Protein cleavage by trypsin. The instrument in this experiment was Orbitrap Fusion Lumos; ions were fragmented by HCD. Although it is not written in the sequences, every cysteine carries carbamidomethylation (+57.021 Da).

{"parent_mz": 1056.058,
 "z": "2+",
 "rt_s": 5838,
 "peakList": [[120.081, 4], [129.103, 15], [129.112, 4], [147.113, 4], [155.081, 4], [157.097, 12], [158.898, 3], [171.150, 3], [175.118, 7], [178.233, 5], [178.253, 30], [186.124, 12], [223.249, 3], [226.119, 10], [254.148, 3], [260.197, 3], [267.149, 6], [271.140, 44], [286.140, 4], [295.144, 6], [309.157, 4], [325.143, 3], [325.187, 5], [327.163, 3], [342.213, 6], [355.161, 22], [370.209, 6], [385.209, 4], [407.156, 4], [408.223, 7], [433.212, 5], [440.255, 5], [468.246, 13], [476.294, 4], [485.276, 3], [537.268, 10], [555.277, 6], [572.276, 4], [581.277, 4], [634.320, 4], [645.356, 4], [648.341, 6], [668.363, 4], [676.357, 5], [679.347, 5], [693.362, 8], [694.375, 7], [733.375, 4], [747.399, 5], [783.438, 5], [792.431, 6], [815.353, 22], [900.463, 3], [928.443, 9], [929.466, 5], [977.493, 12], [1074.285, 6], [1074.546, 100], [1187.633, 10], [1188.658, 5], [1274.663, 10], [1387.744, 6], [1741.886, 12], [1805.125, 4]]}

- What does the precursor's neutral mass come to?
  It comes to 2110.101 Da, via (m/z − 1.00728) × 2.

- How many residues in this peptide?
  Residue count: 20.

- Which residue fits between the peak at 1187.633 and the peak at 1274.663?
  With a residue mass of 87.032, serine (S) matches the gap of 87.030.

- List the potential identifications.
  - GVNVPGAEISLPPFTEQDIK - 0.99

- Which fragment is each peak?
  1074.546 [y9]; 271.140 [b3]; 355.161 [int(PGAE)]; 129.103 [a2]; 468.246 [int(PGAEI)]; 1741.886 [y16]; 157.097 [b2]; 977.493 [y8]; 1274.663 [y11]; 226.119 [int(PGA)]; 1187.633 [y10]; 694.375 [y12++]; 342.213 [a4]; 555.277 [int(PGAEIS)]; 370.209 [b4]; 1387.744 [y12]; 325.187 [int(VPGA)]; 155.081 [int(PG)]; 147.113 [y1]; 733.375 [y6]; 120.081 [imm(F)]; 260.197 [y2]; 485.276 [y4-H2O]; 254.148 [int(VPG)]

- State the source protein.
  Pyruvate kinase (Moth_1867, Q2RHC2), residues 154 to 173; number of other genes with the same peptide: 1.